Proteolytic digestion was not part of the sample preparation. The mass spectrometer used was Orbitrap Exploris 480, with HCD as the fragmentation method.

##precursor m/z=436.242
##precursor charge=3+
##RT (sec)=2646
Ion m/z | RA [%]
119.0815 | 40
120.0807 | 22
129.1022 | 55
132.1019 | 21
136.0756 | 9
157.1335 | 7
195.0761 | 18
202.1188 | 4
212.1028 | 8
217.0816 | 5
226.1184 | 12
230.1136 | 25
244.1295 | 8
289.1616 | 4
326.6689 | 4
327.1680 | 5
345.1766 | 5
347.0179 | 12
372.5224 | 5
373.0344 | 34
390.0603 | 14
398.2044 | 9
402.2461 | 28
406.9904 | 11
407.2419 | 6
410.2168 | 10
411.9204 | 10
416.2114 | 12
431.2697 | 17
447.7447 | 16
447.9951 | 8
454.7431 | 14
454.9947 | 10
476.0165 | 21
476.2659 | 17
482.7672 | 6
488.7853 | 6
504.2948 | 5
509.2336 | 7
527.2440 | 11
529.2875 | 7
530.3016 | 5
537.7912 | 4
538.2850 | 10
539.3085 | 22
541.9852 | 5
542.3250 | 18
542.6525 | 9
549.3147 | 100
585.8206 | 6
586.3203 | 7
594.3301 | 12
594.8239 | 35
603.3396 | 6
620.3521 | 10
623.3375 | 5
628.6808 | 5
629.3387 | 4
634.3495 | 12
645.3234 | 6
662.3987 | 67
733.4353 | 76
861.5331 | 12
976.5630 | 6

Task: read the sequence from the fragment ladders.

Charge 3+ and m/z 436.242 put the neutral mass of the precursor at 1305.704 Da.

The y series is read from the C-terminus and starts from water plus a proton (19.018):
y1 132.1019: +113.0841 = L/I
y3 402.2461: +270.1442 = tentatively N + R, order unknown
y4 549.3147: +147.0686 = F
y5 662.3987: +113.0840 = L/I
y6 733.4353: +71.0366 = A
y7 861.5331: +128.0978 = K
y8 976.5630: +115.0299 = D
Difference between MH+ and the last y ion: 330.15 = residues left unassigned

b ions, from the N-terminus, starting at a proton (1.007):
b2 230.1136: +229.1063 = tentatively Q + T, order unknown
b(n) 645.3234: +415.2098 = residues left unassigned

The complement of y 976.5630 lies 101.04 from b 230.1136: T

These steps get as far as <gap 229.1063>TDKALF<gap 270.1442>L, leaving the gaps open. Any L could be I.

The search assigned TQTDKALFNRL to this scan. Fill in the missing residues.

The gap of 229.1063 is TQ, calculated 229.106.
The gap of 270.1442 is NR, calculated 270.144.
Calculated mass 1305.704 Da; observed 1305.704 Da.

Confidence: high, 99%
Explained peaks:
m/z 132.1019: y1 +L
m/z 402.2461: y3 +NR
m/z 549.3147: y4 +F
m/z 662.3987: y5 +L
m/z 733.4353: y6 +A
m/z 861.5331: y7 +K
m/z 431.2697: y7^2+
m/z 976.5630: y8 +D
m/z 488.7853: y8^2+
m/z 539.3085: y9^2+ +T
m/z 603.3396: y10^2+ +Q
m/z 230.1136: b2 +TQ
m/z 645.3234: b6
m/z 530.3016: y9-H2O^2+
m/z 594.3301: y10-H2O^2+
m/z 594.8239: y10-NH3^2+
m/z 212.1028: b2-H2O
m/z 202.1188: a2
m/z 217.0816: internal TD
m/z 244.1295: internal DK
m/z 327.1680: internal TDK-H2O
m/z 345.1766: internal TDK
m/z 416.2114: internal TDKA
m/z 120.0807: immonium F